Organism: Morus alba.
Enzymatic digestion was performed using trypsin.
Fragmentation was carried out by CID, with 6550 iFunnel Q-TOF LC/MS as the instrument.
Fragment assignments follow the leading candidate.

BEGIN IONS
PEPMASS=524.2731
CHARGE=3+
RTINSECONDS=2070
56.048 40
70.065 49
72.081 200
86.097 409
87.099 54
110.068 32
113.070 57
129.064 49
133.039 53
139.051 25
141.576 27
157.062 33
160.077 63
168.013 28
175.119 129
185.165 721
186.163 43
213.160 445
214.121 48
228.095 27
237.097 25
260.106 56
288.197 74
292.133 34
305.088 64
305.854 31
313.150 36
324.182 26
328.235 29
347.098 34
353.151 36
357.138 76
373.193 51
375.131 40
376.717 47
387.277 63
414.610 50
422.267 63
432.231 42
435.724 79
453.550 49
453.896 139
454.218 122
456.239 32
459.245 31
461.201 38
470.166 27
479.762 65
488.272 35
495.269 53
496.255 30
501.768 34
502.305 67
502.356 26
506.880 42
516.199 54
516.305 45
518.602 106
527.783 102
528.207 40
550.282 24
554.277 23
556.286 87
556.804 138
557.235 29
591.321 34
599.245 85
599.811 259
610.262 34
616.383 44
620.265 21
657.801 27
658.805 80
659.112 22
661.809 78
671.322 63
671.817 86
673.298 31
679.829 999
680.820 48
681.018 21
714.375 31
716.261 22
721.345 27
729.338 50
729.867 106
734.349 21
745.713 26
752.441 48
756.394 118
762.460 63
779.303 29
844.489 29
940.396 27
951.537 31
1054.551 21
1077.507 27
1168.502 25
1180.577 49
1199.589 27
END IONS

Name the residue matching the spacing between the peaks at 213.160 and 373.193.
The gap comes to 160.033. The residue that fits is cysteine (C) with carbamidomethylation, residue mass 160.031.

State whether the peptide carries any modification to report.
Yes - carbamidomethylation on C3.

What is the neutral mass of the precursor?
The expression (m/z − 1.00728) × 3 evaluates to 1569.797 Da.

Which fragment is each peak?
y12^2+ 679.829
a2 185.165
b2 213.160
imm. L/I 86.097
y11^2+ 599.811
imm. V 72.081
y1 175.119
precursor-NH3^3+ 518.602
y9^2+ 527.783
y10^2+ 556.286
y3 387.277
y12-NH3^2+ 671.322
int VC(cam) 260.106
imm. L/I isotope 87.099
b3 373.193
y12^3+ 453.550
y6 752.441
y4 516.305
y9 1054.551

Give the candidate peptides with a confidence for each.
LVC(cam)SGSTNHVEVIR, 99%